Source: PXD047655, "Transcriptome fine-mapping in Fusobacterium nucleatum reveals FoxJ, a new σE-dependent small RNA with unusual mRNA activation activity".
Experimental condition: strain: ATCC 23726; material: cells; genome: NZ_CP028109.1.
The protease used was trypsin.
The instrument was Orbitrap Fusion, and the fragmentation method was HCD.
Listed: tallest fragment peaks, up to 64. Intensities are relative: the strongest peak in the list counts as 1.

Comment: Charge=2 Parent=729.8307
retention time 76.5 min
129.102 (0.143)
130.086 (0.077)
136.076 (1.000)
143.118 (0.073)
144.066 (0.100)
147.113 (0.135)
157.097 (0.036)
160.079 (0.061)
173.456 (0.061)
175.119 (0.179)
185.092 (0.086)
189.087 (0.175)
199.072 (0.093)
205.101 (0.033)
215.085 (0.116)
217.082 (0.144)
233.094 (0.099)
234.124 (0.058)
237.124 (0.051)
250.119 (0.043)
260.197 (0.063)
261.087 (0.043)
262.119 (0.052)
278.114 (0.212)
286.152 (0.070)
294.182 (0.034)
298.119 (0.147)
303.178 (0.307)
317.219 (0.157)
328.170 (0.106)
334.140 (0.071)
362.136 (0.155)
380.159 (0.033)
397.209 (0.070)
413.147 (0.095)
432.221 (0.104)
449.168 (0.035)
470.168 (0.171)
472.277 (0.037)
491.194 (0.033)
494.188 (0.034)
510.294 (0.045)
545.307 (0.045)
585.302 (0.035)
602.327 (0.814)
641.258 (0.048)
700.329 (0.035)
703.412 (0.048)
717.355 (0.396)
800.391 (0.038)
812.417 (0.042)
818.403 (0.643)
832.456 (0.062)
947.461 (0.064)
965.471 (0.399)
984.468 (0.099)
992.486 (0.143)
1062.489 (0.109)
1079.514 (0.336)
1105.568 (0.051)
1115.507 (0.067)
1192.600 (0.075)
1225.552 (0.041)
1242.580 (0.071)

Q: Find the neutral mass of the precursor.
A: (m/z − 1.00728) × 2 = 1457.647 Da.

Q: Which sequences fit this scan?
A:
  DTYNFTDGLEQR | near certain, 99%

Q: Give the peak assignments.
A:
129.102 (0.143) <n/a>
130.086 (0.077) <n/a>
136.076 (1.000) <imm(Y)>
143.118 (0.073) <n/a>
144.066 (0.100) <n/a>
147.113 (0.135) <n/a>
157.097 (0.036) <n/a>
160.079 (0.061) <n/a>
173.456 (0.061) <n/a>
175.119 (0.179) <y1>
185.092 (0.086) <n/a>
189.087 (0.175) <a2>
199.072 (0.093) <b2-H2O>
205.101 (0.033) <n/a>
215.085 (0.116) <n/a>
217.082 (0.144) <b2>
233.094 (0.099) <n/a>
234.124 (0.058) <int(NF-CO)>
237.124 (0.051) <n/a>
250.119 (0.043) <int(YN-CO)>
260.197 (0.063) <n/a>
261.087 (0.043) <n/a>
262.119 (0.052) <int(NF)>
278.114 (0.212) <int(YN)>
286.152 (0.070) <y2-NH3>
294.182 (0.034) <n/a>
298.119 (0.147) <n/a>
303.178 (0.307) <y2>
317.219 (0.157) <n/a>
328.170 (0.106) <n/a>
334.140 (0.071) <n/a>
362.136 (0.155) <b3-H2O>
380.159 (0.033) <n/a>
397.209 (0.070) <n/a>
413.147 (0.095) <n/a>
432.221 (0.104) <y3>
449.168 (0.035) <n/a>
470.168 (0.171) <n/a>
472.277 (0.037) <n/a>
491.194 (0.033) <n/a>
494.188 (0.034) <b4>
510.294 (0.045) <n/a>
545.307 (0.045) <y4>
585.302 (0.035) <y5-NH3>
602.327 (0.814) <y5>
641.258 (0.048) <b5>
700.329 (0.035) <y6-NH3>
703.412 (0.048) <n/a>
717.355 (0.396) <y6>
800.391 (0.038) <y7-H2O>
812.417 (0.042) <n/a>
818.403 (0.643) <y7>
832.456 (0.062) <n/a>
947.461 (0.064) <y8-H2O>
965.471 (0.399) <y8>
984.468 (0.099) <n/a>
992.486 (0.143) <n/a>
1062.489 (0.109) <y9-NH3>
1079.514 (0.336) <y9>
1105.568 (0.051) <n/a>
1115.507 (0.067) <n/a>
1192.600 (0.075) <n/a>
1225.552 (0.041) <y10-NH3>
1242.580 (0.071) <y10>
Probably co-isolated: GIPSIC(cam)ESTQIVR/2 at m/z 730.38, with y6 703.412, y7 832.456, y8 992.486, y9 1105.568, y10 1192.600